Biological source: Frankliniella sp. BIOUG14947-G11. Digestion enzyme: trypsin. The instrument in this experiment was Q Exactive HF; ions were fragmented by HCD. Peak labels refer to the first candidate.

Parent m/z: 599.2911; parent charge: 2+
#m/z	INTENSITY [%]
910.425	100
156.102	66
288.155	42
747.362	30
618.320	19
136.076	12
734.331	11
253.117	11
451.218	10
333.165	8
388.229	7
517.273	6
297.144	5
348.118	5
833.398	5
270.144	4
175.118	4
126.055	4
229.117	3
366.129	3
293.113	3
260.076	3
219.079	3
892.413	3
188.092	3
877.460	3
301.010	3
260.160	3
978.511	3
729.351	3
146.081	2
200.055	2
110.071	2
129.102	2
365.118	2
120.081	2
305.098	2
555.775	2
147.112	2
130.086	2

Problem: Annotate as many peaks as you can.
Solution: Y immonium at 136.076, y1 at 175.118, a2 at 260.160, b2-H2O at 270.144, b2 at 288.155, int(YE) at 293.113, y4 at 388.229, b3 at 451.218, y5 at 517.273, y9 2+ at 555.775, y6 at 618.320, y7-H2O at 729.351, y7 at 747.362, y8-H2O at 892.413, y8 at 910.425

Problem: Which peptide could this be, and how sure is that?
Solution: SK[+72.0211]YETEAAAR
How sure: fairly high, 90%

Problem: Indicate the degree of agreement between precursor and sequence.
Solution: The calculated value is m/z 599.2909, and the resulting error is +0.3 ppm.

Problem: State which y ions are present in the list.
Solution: y1, y4, y5, y6, y7, y8 and y9.